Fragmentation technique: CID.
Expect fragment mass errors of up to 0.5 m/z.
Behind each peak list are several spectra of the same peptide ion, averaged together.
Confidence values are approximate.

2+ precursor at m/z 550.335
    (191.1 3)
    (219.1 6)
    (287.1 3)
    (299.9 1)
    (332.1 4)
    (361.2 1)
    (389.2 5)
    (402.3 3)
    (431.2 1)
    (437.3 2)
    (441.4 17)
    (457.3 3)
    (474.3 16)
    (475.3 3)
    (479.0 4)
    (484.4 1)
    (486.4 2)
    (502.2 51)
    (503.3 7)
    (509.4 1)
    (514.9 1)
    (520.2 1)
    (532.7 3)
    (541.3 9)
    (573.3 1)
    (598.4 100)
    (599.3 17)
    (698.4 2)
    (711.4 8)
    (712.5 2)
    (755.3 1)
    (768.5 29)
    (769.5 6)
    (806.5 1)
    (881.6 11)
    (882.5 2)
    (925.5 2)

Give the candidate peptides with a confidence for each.
AFLGLPVGGIR 0.99

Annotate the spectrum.
191.1: a2 | 219.1: b2 | 332.1: b3 | 389.2: b4 | 402.3: y4 | 441.4: y9²⁺ | 474.3: a5 | 502.2: b5 | 503.3: b5 13C | 541.3: prec-H2O²⁺ | 598.4: y6 | 698.4: b7 | 711.4: y7 | 712.5: y7 13C | 768.5: y8 | 769.5: y8 13C | 881.6: y9 | 882.5: y9 13C | 925.5: b10

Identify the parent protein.
Formate-dependent phosphoribosylglycinamide formyltransferase (purT, P33221), residues 306 to 316.

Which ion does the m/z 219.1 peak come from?
That's b2 at m/z 219.1, in other words the first 2 residues (AF), charge 1+.

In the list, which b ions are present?
b2, b3, b4, b5, b7 and b10.

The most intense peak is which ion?
m/z: 598.4 | Ion: y6 | Description: the last 6 residues (PVGGIR), charge 1+